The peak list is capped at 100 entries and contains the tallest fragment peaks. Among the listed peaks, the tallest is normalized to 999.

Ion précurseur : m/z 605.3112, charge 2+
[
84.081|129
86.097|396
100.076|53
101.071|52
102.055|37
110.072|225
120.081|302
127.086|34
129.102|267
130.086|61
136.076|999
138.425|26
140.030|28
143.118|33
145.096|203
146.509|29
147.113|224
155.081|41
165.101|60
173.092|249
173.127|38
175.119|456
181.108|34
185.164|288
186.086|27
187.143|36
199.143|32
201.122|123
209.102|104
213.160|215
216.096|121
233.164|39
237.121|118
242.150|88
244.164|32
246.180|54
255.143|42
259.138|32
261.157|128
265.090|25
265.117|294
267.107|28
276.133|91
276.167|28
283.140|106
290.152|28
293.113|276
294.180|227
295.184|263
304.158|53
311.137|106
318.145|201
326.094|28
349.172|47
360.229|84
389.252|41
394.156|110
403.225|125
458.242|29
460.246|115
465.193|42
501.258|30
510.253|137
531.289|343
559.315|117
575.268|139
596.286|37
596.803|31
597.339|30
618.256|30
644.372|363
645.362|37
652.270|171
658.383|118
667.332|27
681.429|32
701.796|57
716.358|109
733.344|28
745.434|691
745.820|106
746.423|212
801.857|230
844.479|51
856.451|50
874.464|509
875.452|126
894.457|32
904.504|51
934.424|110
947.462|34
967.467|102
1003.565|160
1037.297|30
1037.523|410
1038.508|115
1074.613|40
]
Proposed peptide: ATYETIQVER
Reliability: 0.99
Formula: C52H84N14O19
Mass error: +3.4 ppm
Matched intensity: 43%
Bonds covered: 8 of 9
Measured neutral mass: 1208.608 Da
Residues whose order the peaks leave open: A1-T2
Interpreted peaks: Y immonium = 136.08; y7 = 874.46; y1 = 175.12; y8 = 1037.52; L/I immonium = 86.10; y5 = 644.37; y4 = 531.29; int(TY) = 265.12; int(YE) = 293.11; b2 = 173.09; a2 = 145.10; b3-H2O = 318.15; y8-H2O++ = 510.25; y3 = 403.23; int(TY-CO) = 237.12; int(IQ) = 242.15; y2 = 304.16; Q immonium = 101.07; y7-H2O = 856.45; b4 = 465.19; b2-H2O = 155.08; E immonium = 102.06; precursor-NH3++ = 596.80

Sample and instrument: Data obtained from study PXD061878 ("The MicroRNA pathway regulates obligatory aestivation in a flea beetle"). This one is from Psylliodes chrysocephalus. Conditions of this sample: material: whole body, adult females (pool of 4). The proteins had been digested by trypsin. Fragmentation was carried out by HCD, with Q Exactive as the instrument.